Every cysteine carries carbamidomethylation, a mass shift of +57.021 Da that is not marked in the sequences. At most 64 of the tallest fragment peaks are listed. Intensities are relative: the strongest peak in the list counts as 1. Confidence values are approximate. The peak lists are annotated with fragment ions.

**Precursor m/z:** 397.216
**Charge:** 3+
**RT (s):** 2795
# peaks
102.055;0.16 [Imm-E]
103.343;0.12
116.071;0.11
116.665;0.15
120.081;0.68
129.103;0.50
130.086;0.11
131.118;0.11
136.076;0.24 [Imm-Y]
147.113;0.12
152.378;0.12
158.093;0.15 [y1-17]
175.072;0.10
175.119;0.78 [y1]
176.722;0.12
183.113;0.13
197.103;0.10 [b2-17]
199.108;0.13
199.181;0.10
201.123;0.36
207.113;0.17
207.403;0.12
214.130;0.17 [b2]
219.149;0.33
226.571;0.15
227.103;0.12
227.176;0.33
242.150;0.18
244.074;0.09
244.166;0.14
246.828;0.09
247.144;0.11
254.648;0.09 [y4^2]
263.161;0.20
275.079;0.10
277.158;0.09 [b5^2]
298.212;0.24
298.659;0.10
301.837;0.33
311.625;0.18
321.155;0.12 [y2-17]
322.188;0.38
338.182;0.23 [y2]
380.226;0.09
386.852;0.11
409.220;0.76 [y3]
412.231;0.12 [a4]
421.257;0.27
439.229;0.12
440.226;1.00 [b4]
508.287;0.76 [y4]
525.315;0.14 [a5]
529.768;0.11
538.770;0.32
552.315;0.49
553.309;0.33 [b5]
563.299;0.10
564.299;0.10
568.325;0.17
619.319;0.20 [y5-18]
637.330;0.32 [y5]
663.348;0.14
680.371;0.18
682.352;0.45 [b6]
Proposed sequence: GRPEIEVAYR
Match confidence: 99%
PTMs: none; Molecular formula: C52H84N16O16; Share of listed intensity explained: 42%; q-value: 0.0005; Organism: Stylophora pistillata; Measured neutral mass: 1188.626 Da; Stretches of unproven order: G1-R2, P3-E4

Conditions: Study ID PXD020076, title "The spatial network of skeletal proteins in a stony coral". Sampled organism(s): Stylophora pistillata. Enzyme: trypsin. Run on Q Exactive HF.